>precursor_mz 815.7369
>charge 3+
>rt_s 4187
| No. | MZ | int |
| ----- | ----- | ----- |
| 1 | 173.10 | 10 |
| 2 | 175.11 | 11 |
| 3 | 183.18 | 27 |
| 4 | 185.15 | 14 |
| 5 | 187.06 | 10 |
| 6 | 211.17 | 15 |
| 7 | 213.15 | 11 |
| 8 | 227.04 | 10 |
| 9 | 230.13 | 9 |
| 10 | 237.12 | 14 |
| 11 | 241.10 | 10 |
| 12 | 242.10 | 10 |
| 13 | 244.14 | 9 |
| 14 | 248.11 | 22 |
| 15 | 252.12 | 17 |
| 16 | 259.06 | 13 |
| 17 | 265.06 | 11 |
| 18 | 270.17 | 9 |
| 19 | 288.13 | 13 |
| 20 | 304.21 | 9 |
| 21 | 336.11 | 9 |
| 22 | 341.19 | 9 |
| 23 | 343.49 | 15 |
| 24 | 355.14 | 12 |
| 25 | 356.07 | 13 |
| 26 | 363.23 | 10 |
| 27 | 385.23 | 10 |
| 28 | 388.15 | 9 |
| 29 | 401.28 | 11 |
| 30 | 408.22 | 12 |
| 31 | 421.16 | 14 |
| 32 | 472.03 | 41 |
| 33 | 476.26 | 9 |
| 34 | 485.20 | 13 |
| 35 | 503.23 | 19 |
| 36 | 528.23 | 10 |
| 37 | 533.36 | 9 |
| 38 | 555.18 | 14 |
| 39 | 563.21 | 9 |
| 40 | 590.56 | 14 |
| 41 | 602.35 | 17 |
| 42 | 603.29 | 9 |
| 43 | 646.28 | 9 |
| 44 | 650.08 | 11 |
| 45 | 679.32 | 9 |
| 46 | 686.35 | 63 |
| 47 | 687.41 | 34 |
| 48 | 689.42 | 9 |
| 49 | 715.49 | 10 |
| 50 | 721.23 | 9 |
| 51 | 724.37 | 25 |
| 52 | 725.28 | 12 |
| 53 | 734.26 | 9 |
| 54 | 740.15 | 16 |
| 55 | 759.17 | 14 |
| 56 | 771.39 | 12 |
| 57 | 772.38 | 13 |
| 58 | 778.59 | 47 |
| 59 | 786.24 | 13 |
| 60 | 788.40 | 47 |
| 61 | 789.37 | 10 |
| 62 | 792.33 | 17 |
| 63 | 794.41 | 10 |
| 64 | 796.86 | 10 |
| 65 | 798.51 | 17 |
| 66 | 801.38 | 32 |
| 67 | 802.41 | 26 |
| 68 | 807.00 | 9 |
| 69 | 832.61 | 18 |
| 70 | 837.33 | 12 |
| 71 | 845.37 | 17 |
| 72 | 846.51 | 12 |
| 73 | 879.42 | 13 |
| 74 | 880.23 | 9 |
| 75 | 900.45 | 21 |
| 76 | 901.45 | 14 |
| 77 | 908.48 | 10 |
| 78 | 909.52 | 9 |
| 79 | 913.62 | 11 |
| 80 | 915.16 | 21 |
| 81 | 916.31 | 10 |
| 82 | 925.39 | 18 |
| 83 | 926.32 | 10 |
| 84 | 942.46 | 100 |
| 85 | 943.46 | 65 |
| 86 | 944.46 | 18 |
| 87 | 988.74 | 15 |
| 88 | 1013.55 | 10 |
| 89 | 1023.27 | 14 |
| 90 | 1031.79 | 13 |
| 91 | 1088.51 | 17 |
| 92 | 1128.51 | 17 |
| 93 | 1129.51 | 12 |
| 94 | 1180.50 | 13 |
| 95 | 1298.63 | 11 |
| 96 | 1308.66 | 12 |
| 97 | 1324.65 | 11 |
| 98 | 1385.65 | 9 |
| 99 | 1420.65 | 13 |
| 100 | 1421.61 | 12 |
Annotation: nothing assigned
Best hit: unidentified
Precursor neutral mass: 2444.189 Da

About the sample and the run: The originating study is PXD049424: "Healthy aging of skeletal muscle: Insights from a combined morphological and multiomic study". The sample was prepared from Homo sapiens. Recorded for this sample: material: skeletal muscle biopsy; clinical group: healthy (no neuromuscular disorder); extract: whole tissue protein lysate, tryptic digest. Digestion enzyme: trypsin. These are HCD spectra acquired on Orbitrap Fusion Lumos. Fragment m/z values are accurate only to about 0.5.